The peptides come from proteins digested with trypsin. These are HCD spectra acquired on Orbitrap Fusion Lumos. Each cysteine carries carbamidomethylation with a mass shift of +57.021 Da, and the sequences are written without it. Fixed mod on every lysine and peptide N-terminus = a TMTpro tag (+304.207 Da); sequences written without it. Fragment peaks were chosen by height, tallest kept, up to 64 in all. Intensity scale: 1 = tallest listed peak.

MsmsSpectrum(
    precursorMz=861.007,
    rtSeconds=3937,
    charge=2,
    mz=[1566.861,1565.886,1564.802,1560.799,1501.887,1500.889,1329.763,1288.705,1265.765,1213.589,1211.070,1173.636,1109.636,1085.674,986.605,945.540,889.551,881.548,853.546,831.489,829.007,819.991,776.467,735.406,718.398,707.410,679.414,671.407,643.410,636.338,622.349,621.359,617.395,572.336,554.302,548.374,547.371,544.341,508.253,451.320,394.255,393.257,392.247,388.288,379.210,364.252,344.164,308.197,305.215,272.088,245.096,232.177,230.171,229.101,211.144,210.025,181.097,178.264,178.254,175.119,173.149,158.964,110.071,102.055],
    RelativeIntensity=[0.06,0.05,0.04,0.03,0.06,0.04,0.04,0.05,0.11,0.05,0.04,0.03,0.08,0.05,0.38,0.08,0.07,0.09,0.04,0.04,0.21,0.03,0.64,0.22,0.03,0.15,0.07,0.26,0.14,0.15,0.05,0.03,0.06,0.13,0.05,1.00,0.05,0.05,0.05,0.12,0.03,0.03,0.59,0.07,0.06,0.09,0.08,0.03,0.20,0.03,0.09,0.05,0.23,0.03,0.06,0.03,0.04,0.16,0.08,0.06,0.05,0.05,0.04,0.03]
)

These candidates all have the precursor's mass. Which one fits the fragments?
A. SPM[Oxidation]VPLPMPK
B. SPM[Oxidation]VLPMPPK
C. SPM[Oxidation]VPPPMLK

It's A: SPM[Oxidation]VPLPMPK.

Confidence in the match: 99%
Peak annotations: int. PL at 211.144; int. PM at 229.101; int. PM[Oxidation] at 245.096; intact tag at 305.215; int. PLP at 308.197; int. PM[Oxidation]V at 344.164; a1 at 364.252; b1 at 392.247; y1 at 451.320; y2 at 548.374; int. PM[Oxidation]VPL at 554.302; b3-64 at 572.336; b3 at 636.338; b4-64 at 671.407; y3 at 679.414; a4 at 707.410; b4 at 735.406; y4 at 776.467; precursor-64^2 at 829.007; b6-64 at 881.548; y5 at 889.551; b6 at 945.540; y6 at 986.605; y7 at 1085.674; b8-64 at 1109.636; b8 at 1173.636; y9-64 at 1265.765; y9 at 1329.763